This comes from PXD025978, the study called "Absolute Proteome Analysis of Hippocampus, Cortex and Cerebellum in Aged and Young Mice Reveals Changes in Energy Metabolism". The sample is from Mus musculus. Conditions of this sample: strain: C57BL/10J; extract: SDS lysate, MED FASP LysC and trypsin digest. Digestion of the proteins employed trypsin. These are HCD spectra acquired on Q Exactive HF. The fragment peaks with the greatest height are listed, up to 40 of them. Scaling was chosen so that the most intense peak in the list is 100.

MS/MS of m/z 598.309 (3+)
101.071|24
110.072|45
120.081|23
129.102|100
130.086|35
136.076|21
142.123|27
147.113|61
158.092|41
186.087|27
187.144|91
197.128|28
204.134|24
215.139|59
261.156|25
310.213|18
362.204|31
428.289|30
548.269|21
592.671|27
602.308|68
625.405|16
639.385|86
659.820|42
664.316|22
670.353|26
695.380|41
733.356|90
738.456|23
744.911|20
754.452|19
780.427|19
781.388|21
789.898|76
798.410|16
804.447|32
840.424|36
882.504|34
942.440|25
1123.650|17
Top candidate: LTIFDARQNSVADTNK
Reliability: good
PTMs: none | Formula: C76H125N23O27 | Share of listed intensity explained: 57% | Backbone bonds with an ion: 9 of 15 | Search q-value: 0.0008 | Protein's organism: Mus musculus | Precursor neutral mass: 1791.905 Da
Fragment matches: 147.113: y(1) | 261.156: y(2) | 362.204: y(3) | 548.269: y(5) | 602.308: y(11)²⁺ | 659.820: y(12)²⁺ | 733.356: y(13)²⁺ | 789.898: y(14)²⁺ | 840.424: y(15)²⁺ | 215.139: b(2) | 129.102: y(1)-H2O | 130.086: y(1)-NH3 | 781.388: y(14)-NH3²⁺ | 197.128: b(2)-H2O | 310.213: b(3)-H2O | 187.144: a(2) | 101.071: Imm-Q | 120.081: Imm-F
Likely co-fragmented peptide: IRLLEEQLQHEVASK (3+, m/z 598.34): 625.405: b(5) | 670.353: y(6) | 798.410: y(7) | 882.504: b(7) | 1123.650: b(9)